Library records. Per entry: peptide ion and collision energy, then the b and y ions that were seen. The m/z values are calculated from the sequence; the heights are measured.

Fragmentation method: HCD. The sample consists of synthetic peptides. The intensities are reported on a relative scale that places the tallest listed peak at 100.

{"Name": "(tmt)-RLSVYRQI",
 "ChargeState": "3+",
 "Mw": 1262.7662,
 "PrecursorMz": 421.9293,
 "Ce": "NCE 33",
 "mass_to_charge": [132.1019, 193.6393, 250.1813, 260.1605, 293.6974, 343.2315, 386.2713, 424.7632, 502.8138, 579.3250, 678.3933, 685.4558, 765.4254, 848.5192, 878.5094],
 "height": [12, 31, 9, 4, 16, 25, 5, 50, 56, 100, 28, 6, 27, 5, 10],
 "ion": ["y1", "b1++", "b2++", "y2", "b3++", "b4++", "b1", "b5++", "b6++", "y4", "y5", "b4", "y6", "b5", "y7"]}

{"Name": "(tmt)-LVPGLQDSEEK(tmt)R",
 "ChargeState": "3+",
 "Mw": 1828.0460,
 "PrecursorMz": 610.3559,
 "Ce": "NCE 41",
 "mass_to_charge": [175.1190, 266.6920, 331.2133, 343.2543, 395.7346, 439.2507, 442.3227, 496.7641, 532.3768, 539.3754, 560.7935, 596.3969, 617.3354, 645.8462, 661.4194, 694.3726, 709.4810, 743.9068, 790.4620, 827.9744, 877.4941, 952.5665, 992.5210, 1120.5796, 1168.6411, 1290.6851, 1297.6837, 1387.7379],
 "height": [24, 26, 10, 87, 2, 69, 77, 4, 9, 2, 4, 37, 5, 9, 4, 100, 12, 15, 2, 5, 11, 7, 6, 4, 1, 5, 1, 16],
 "ion": ["y1", "y2++", "y3++", "b1", "y4++", "y5++", "b2", "y6++", "y2", "b3", "y7++", "b4", "y8++", "y9++", "y3", "y10++", "b5", "y11++", "y4", "b11++", "y5", "b7", "y6", "y7", "b9", "y9", "b10", "y10"]}

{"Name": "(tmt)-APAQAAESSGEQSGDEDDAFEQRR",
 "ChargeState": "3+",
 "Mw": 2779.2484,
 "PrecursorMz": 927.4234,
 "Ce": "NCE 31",
 "mass_to_charge": [175.1190, 230.1430, 301.2073, 331.2201, 368.1985, 403.7170, 459.2786, 461.2305, 469.2972, 518.7440, 583.2653, 597.3558, 640.7787, 668.3929, 669.2895, 712.8055, 739.4300, 776.8348, 806.4268, 868.4726, 869.8668, 955.5046, 956.8988, 1021.4201, 1056.9387, 1092.4573, 1099.5581, 1156.4866, 1165.5232, 1192.0051, 1228.6007, 1240.5315, 1303.5757, 1356.6593, 1443.6913, 1615.7397, 1744.7823, 1859.8092, 1974.8362],
 "height": [8, 10, 39, 2, 4, 100, 7, 62, 2, 10, 59, 8, 3, 9, 3, 4, 8, 14, 7, 17, 3, 5, 20, 4, 5, 6, 4, 3, 3, 1, 11, 82, 12, 5, 3, 13, 3, 7, 6],
 "ion": ["y1", "y3++", "b1", "y2", "y5++", "y6++", "y3", "y7++", "b3", "y8++", "y9++", "b4", "y10++", "b5", "y11++", "y12++", "b6", "y13++", "y6", "b7", "y15++", "b8", "y17++", "y18++", "y19++", "y20++", "b10", "y21++", "y9", "y22++", "b11", "y23++", "b23++", "b12", "b13", "b15", "b16", "b17", "b18"]}

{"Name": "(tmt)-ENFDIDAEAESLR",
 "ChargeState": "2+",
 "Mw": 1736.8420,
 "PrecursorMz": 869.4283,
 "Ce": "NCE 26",
 "mass_to_charge": [175.1190, 288.2030, 359.2128, 375.2350, 473.2557, 575.3148, 620.3242, 735.3511, 775.3945, 848.4351, 890.4214, 963.4621, 1003.5055, 1118.5323, 1163.5417, 1265.6008, 1379.6438],
 "height": [31, 12, 26, 26, 9, 35, 10, 83, 100, 19, 11, 66, 53, 13, 18, 8, 12],
 "ion": ["y1", "y2", "b1", "y3", "b2", "y5", "b3", "b4", "y7", "b5", "y8", "b6", "y9", "y10", "b8", "y11", "y12"]}

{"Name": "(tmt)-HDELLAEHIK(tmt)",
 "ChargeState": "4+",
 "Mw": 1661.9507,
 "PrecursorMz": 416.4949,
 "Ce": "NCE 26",
 "mass_to_charge": [184.1182, 241.6317, 245.1835, 306.1530, 313.7130, 313.8657, 351.5604, 362.6950, 367.2291, 376.2757, 378.2343, 392.2067, 413.7528, 419.2370, 429.9013, 454.7556, 470.2949, 482.2561, 489.3598, 519.2769, 526.8369, 587.8063, 591.3582, 611.2986, 626.4187, 648.8717, 724.3827, 755.4613, 826.4984, 837.4668, 908.5039, 1037.5465],
 "height": [22, 42, 3, 87, 50, 4, 2, 40, 31, 100, 16, 25, 65, 25, 3, 17, 95, 22, 64, 11, 46, 10, 10, 41, 10, 4, 20, 3, 3, 4, 4, 7],
 "ion": ["b1++", "b2++", "y2++", "b3++", "y3++", "y6+++", "y7+++", "b4++", "b1", "y1", "y4++", "b8+++", "y5++", "b5++", "b9+++", "b6++", "y6++", "b2", "y2", "b7++", "y7++", "b8++", "y8++", "b3", "y3", "y9++", "b4", "y4", "y5", "b5", "b6", "b7"]}

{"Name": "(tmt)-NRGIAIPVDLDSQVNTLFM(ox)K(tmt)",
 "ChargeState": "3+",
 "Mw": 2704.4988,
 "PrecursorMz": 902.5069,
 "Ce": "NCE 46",
 "mass_to_charge": [250.6608, 262.1592, 279.1715, 335.7135, 344.2131, 371.2321, 376.2757, 427.7741, 476.3005, 500.3142, 523.3112, 525.8347, 557.3357, 583.3481, 639.8902, 670.4198, 697.4037, 740.9197, 741.4569, 804.9490, 854.5410, 951.5937, 1050.6621, 1165.6891, 1393.8000],
 "height": [6, 2, 11, 11, 12, 59, 80, 44, 40, 16, 12, 9, 8, 100, 5, 19, 25, 4, 57, 3, 37, 2, 4, 24, 6],
 "ion": ["b2++", "y2++", "b3++", "b4++", "b1", "b5++", "y1", "b6++", "b7++", "b2", "y2", "b8++", "b3", "b9++", "b10++", "b4", "b11++", "b12++", "b5", "b13++", "b6", "b7", "b8", "b9", "b11"]}

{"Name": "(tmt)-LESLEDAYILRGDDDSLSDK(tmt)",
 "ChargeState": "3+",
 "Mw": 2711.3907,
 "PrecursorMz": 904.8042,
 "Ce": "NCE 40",
 "mass_to_charge": [343.2543, 376.2757, 472.2969, 491.3027, 559.3289, 578.3347, 672.4130, 691.4188, 725.3727, 766.9297, 778.4508, 781.9148, 801.4556, 852.9539, 863.4465, 893.4777, 898.9650, 910.4674, 916.4825, 956.4785, 967.9809, 987.5196, 1008.5047, 1020.9998, 1077.5419, 1121.0579, 1150.5829, 1169.0684, 1180.5531, 1185.5791, 1263.6670],
 "height": [37, 100, 35, 13, 30, 24, 19, 11, 2, 5, 40, 3, 21, 15, 3, 24, 33, 24, 78, 7, 22, 52, 12, 3, 4, 7, 34, 13, 21, 6, 10],
 "ion": ["b1", "y1", "b2", "y2", "b3", "y3", "b4", "y4", "y11++", "b11++", "y5", "y12++", "b5", "b13++", "y13++", "y6", "y14++", "b14++", "b6", "y15++", "b15++", "b7", "y7", "y16++", "y17++", "y18++", "b8", "b19++", "y9", "y19++", "b9"]}

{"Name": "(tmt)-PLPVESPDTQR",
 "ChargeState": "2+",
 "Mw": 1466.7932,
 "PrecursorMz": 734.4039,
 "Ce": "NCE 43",
 "mass_to_charge": [175.1190, 303.1775, 327.2230, 404.2252, 440.3070, 519.2521, 537.3598, 616.3049, 636.4282, 703.3369, 765.4708, 1028.5007, 1141.5848],
 "height": [100, 18, 12, 79, 76, 4, 7, 8, 19, 17, 14, 6, 2],
 "ion": ["y1", "y2", "b1", "y3", "b2", "y4", "b3", "y5", "b4", "y6", "b5", "y9", "y10"]}

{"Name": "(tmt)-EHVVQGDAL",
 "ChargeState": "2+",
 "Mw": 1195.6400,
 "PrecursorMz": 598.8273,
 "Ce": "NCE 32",
 "mass_to_charge": [132.1019, 203.1390, 347.7079, 359.2128, 375.1874, 411.7372, 440.2479, 496.2717, 497.7614, 503.2460, 533.2800, 595.3401, 602.3144, 694.4086, 822.4671, 879.4886, 994.5155, 1065.5526],
 "height": [5, 10, 17, 6, 1, 36, 10, 46, 100, 7, 21, 54, 1, 53, 10, 2, 6, 1],
 "ion": ["y1", "y2", "b4++", "b1", "y4", "b5++", "b6++", "b2", "b7++", "y5", "b8++", "b3", "y6", "b4", "b5", "b6", "b7", "b8"]}

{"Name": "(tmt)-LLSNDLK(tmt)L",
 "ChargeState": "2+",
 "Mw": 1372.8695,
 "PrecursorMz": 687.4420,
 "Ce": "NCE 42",
 "mass_to_charge": [343.2543, 456.3383, 489.3598, 543.3704, 602.4438, 621.8947, 657.4133, 717.4708, 772.4402, 831.5137, 885.5243, 918.5458, 1031.6299],
 "height": [100, 41, 41, 14, 49, 8, 9, 8, 62, 7, 12, 20, 17],
 "ion": ["b1", "b2", "y2", "b3", "y3", "b7++", "b4", "y4", "b5", "y5", "b6", "y6", "y7"]}

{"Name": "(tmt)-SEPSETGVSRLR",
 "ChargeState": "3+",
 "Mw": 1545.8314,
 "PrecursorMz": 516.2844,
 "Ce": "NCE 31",
 "mass_to_charge": [175.1190, 266.1717, 288.2030, 315.7059, 317.2022, 344.2166, 394.7405, 444.3041, 446.2448, 502.7778, 531.3362, 543.2976, 551.3042, 615.8255, 630.3297, 686.8671, 759.3722, 788.4737, 860.4199, 917.4413, 1004.5483, 1016.5098, 1101.6011],
 "height": [33, 3, 5, 3, 6, 5, 100, 2, 59, 1, 9, 7, 62, 4, 48, 25, 62, 7, 5, 14, 1, 1, 1],
 "ion": ["y1", "y4++", "y2", "y5++", "b1", "y6++", "y7++", "y3", "b2", "y9++", "y4", "b3", "y10++", "y11++", "b4", "b11++", "b5", "y7", "b6", "b7", "y9", "b8", "y10"]}

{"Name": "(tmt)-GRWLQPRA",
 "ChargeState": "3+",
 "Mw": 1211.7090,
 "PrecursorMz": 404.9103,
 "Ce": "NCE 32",
 "mass_to_charge": [222.1500, 246.1561, 287.1917, 292.6794, 315.1897, 343.2088, 371.7317, 435.7610, 443.2928, 471.2674, 484.2874, 584.3515, 742.4562, 770.4308],
 "height": [40, 4, 8, 28, 8, 100, 28, 84, 12, 68, 20, 64, 4, 28],
 "ion": ["b2++", "y2", "b1", "y5++", "b3++", "y3", "b4++", "b5++", "b2", "y4", "b6++", "y5", "b4", "y6"]}